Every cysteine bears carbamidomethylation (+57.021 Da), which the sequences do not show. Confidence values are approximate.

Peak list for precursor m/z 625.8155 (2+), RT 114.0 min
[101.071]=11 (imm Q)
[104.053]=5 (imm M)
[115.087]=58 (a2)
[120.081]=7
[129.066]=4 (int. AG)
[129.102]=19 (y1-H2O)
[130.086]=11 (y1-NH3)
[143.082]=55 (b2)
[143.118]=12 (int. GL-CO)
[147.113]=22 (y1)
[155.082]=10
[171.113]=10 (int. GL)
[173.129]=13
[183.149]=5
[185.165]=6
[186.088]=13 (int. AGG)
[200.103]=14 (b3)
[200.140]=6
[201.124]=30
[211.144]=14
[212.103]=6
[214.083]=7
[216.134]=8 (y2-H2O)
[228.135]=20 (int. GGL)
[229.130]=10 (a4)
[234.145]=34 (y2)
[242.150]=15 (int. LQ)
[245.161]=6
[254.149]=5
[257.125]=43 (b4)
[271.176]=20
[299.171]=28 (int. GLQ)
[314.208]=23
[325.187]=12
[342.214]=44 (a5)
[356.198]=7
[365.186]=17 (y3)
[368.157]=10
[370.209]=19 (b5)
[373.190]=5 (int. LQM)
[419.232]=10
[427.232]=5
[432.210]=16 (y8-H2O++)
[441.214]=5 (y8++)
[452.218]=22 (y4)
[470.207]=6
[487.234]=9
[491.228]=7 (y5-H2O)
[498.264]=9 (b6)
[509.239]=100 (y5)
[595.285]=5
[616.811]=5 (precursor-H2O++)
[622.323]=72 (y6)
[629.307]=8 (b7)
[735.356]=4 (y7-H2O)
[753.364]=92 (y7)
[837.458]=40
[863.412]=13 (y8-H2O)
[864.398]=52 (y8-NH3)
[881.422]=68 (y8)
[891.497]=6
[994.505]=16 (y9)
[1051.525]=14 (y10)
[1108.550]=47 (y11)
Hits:
* AAGGLQMIGSMSK (very high, 99%)
Modified residues: none | Precursor mass error: +0.5 ppm | Share of listed intensity explained: 79% | Bond coverage: 11 of 12 | From protein: Alanine--glyoxylate aminotransferase (AGXT, P21549) | Location: 39-51 | Protein's organism: Homo sapiens | Residues whose order the peaks leave open: none

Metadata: Sampled organism(s): Homo sapiens. Conditions of this sample: method: Q Exactive, LC-MS/MS. Note that fragmentation was by HCD.